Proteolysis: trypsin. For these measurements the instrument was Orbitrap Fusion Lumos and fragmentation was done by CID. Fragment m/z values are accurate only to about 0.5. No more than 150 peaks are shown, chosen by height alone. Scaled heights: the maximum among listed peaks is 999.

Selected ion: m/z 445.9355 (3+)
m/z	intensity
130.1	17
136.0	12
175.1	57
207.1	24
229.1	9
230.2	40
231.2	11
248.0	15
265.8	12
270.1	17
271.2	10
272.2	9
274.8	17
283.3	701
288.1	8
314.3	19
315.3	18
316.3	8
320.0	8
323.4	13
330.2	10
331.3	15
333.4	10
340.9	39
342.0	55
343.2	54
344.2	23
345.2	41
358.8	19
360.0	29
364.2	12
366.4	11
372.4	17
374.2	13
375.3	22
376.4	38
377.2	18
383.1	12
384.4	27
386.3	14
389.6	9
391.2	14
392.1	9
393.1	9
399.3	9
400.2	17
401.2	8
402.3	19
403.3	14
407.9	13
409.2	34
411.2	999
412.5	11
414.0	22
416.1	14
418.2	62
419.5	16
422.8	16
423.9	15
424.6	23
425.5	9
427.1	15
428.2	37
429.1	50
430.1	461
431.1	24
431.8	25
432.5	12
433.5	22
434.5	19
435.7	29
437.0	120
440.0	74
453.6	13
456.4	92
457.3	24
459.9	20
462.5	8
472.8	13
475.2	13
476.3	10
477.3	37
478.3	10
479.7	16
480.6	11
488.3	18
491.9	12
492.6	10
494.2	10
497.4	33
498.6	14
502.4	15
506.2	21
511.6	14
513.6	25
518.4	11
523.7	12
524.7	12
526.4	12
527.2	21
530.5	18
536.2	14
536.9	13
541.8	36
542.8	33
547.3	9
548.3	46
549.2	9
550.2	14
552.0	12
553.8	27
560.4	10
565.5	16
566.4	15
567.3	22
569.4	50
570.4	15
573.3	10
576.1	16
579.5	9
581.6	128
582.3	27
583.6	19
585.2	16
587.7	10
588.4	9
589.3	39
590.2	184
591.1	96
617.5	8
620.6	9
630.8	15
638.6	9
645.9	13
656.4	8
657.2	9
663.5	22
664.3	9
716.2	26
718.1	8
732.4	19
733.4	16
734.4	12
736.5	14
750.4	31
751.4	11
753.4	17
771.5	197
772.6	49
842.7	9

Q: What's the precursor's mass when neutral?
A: Subtract 1.00728 from the m/z and multiply the result by 3: 1334.785 Da.

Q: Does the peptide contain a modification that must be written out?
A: Yes. Mods: a TMT 6/10/11-plex tag on the N-terminus.

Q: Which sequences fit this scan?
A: (tmt)-ILISDAYRR
Probability: 0.99

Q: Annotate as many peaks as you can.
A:
  283.3 y4++
  771.5 b5
  581.6 b8++
  456.4 b2
  175.1 y1
  569.4 b3
  772.6 b5 13C
  497.4 y8++
  384.4 y6++
  457.3 b2 13C
  570.4 b3 13C

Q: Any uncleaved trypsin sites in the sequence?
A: Total missed: 1 (after R8).